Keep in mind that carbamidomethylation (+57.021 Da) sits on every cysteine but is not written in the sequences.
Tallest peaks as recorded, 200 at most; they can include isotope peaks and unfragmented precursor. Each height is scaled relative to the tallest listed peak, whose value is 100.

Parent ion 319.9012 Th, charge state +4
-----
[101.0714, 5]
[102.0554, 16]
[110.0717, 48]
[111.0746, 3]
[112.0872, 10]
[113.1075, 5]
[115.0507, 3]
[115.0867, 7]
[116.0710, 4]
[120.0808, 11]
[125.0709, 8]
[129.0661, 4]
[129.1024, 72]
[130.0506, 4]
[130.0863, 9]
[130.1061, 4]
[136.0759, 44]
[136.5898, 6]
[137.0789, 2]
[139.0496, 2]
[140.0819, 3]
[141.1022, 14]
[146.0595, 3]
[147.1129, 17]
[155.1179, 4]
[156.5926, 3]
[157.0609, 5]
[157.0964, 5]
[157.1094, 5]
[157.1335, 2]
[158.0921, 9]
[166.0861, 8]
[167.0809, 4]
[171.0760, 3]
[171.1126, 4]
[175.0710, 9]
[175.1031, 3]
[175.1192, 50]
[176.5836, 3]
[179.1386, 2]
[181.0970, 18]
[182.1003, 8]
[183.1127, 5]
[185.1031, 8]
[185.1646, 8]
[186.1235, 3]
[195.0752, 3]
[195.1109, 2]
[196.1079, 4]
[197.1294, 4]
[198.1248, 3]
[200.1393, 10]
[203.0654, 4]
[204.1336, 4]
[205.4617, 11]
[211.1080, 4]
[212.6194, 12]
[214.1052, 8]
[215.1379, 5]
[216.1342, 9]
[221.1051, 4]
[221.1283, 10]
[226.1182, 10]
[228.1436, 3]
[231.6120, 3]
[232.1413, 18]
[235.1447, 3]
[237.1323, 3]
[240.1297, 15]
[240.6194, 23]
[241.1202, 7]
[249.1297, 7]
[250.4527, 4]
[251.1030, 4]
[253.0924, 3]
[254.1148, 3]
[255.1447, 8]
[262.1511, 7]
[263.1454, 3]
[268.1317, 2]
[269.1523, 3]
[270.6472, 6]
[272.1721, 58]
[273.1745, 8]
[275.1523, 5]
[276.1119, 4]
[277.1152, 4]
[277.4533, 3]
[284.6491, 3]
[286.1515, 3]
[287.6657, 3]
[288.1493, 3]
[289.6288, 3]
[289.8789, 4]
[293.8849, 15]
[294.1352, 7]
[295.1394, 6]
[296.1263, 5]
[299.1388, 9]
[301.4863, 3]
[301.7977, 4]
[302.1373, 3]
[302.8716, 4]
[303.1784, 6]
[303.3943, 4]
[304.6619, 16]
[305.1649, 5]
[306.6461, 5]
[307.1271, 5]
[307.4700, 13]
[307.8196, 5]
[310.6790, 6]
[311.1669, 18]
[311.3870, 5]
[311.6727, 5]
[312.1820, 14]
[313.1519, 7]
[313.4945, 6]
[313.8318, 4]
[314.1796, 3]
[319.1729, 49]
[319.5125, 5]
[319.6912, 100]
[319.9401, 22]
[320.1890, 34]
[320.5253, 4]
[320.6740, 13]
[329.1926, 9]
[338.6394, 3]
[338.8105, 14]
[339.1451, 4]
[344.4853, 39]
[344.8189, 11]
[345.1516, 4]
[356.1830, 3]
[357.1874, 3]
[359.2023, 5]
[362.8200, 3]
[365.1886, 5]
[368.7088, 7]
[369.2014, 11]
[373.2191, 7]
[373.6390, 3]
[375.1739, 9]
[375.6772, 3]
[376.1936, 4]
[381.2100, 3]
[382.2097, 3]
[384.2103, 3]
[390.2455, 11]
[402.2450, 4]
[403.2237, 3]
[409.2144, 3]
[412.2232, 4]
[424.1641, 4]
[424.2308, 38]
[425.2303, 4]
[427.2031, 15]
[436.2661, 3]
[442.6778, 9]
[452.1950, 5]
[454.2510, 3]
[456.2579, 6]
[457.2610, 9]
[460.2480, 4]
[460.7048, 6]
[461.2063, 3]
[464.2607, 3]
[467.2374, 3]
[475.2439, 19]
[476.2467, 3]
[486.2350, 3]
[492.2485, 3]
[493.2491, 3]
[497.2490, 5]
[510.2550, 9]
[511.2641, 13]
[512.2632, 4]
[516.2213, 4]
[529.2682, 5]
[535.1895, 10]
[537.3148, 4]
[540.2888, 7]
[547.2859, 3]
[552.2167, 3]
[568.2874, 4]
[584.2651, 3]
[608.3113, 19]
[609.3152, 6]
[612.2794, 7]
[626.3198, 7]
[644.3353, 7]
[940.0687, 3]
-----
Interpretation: NLEGNHDQHGR
Est. probability: 99%
Modifications: none; Chemical formula: C50H77N21O19; Matched intensity: 18%; Bond coverage: 7 of 10; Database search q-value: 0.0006; Protein match: Dedicator of cytokinesis protein 7 (DOCK7, Q96N67); Location: 831-841; Measured neutral mass: 1275.576 Da; Stretches of unproven order: N1-E3, G4-N5
Fragment annotation:
175.1192: y1
110.0717: imm(H)
240.6194: y4-NH3 2+
232.1413: y2
102.0554: imm(E)
307.4700: y8 3+
369.2014: y3
200.1393: a2
112.0872: imm(R-NH3)
375.1739: y6 2+
158.0921: y1-NH3
185.1031: y3 2+
612.2794: y5
249.1297: y4 2+
241.1202: y4-NH3 2+ isotope
460.7048: y8 2+
497.2490: y4
101.0714: imm(Q)
157.1094: y1-H2O
452.1950: y8-NH3 2+
306.6461: y5 2+
250.4527: y6 3+
516.2213: y9-H2O 2+
211.1080: b2-NH3
375.6772: y6 2+ isotope
461.2063: y8 2+ isotope
111.0746: imm(H) isotope

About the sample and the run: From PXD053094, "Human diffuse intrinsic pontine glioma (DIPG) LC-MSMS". This sample is of Homo sapiens origin. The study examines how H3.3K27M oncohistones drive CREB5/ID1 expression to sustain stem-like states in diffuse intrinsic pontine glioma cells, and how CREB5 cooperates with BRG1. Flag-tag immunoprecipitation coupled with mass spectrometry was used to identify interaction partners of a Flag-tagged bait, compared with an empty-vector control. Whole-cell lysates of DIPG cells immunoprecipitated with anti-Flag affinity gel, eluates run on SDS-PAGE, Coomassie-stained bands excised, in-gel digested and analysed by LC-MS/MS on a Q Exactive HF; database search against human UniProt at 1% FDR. Experimental condition: material: anti-Flag immunoprecipitate from whole-cell lysate; extract: Flag affinity pull-down, SDS-PAGE gel bands. Protease used: trypsin. Precursors were fragmented using HCD; instrument: Q Exactive HF.